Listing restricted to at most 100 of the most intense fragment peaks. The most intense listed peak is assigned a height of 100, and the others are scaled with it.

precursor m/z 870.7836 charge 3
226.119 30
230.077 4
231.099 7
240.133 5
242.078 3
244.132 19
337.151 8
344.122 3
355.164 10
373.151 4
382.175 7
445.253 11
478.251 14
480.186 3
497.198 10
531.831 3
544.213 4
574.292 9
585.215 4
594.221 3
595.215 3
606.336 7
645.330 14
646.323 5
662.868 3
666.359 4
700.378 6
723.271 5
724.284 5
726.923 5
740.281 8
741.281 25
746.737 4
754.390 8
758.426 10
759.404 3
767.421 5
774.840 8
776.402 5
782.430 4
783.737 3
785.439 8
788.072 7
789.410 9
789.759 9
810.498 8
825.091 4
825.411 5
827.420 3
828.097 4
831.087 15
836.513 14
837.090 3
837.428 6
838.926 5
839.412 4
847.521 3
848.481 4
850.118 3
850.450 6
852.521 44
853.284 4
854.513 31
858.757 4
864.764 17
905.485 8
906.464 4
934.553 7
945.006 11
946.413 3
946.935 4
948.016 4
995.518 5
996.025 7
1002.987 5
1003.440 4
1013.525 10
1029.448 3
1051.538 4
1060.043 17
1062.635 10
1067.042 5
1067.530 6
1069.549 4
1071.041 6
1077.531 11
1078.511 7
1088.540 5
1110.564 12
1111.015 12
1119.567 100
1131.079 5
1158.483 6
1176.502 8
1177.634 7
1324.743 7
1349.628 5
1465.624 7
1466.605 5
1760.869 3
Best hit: [Acetyl]-SDKPDMAEIEKFDKSKLKKTET - 0.95
Theoretical neutral mass: 2609.3258 Da | Bonds covered: 16 of 21 | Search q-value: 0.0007 | Source protein: Thymosin beta-4 (TMSB4X, P62328) | Residues: 2-23 | Precursor neutral mass: 2609.329 Da
What each peak is: 231.099 -> y2-H2O, 344.122 -> internal-PDM, 355.164 -> b3-H2O, 478.251 -> y4, 531.831 -> y9++, 606.336 -> y5, 662.868 -> y11++, 726.923 -> y12++, 774.840 -> b13++, 782.430 -> y13-H2O++, 789.410 -> y20+++, 847.521 -> y7, 864.764 -> prec-H2O+++, 934.553 -> y8, 946.413 -> b16++, 948.016 -> y16++, 1002.987 -> b17++, 1013.525 -> y17++, 1029.448 -> b9, 1062.635 -> y9, 1067.042 -> b18++, 1067.530 -> b18++ isotope, 1071.041 -> y18++, 1110.564 -> y19-H2O++, 1119.567 -> y19++, 1131.079 -> b19++, 1158.483 -> b10, 1177.634 -> y10, 1324.743 -> y11

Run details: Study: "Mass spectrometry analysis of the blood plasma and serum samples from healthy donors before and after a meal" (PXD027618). Derived from Homo sapiens. Sample details: material: blood serum; clinical group: healthy; extract: endogenous peptides (below 10 kDa ultrafiltrate, C18 desalted). Sample preparation did not include digestion with a protease. Instrument of acquisition: Q Exactive HF.